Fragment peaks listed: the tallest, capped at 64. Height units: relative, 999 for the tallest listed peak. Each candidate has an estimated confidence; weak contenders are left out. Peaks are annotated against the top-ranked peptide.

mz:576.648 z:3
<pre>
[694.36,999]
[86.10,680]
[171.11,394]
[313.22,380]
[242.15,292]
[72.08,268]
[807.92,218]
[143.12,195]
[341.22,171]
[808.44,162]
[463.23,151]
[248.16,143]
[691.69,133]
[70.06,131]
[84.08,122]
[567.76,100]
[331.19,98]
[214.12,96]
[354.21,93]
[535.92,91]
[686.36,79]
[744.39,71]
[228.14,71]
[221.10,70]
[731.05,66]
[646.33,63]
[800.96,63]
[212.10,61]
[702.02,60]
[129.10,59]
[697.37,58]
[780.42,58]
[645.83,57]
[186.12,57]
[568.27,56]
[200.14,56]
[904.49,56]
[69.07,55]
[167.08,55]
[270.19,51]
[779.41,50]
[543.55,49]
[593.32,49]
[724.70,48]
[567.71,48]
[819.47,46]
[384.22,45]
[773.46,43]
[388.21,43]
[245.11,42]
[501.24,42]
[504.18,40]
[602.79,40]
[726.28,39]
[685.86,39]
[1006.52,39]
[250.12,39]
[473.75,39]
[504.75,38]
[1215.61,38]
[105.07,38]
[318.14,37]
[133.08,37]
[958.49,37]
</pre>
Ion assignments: 1006.52 = y9, 645.83 = y12++, 694.36 = y13++, 779.41 = y15++, 807.92 = y16++, 171.11 = b2, 242.15 = b3, 341.22 = b4, 685.86 = y13-NH3++, 143.12 = a2, 313.22 = a4, 70.06 = immonium P, 72.08 = immonium V, 84.08 = immonium K-NH3, 86.10 = immonium L/I
Best hit: IGAVPNGLSTDSDVVKR - probable, 90%
Calculated monoisotopic mass: 1726.9214 Da; Matched intensity: 56%

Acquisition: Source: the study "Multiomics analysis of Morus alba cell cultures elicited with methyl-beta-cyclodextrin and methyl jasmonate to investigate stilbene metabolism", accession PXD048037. organism=Morus alba. Experimental condition: material: suspension culture cells; extract: total protein, phenol extraction, tryptic digest. Proteolysis was carried out with trypsin. Acquisition details: instrument 6550 iFunnel Q-TOF LC/MS, fragmentation CID.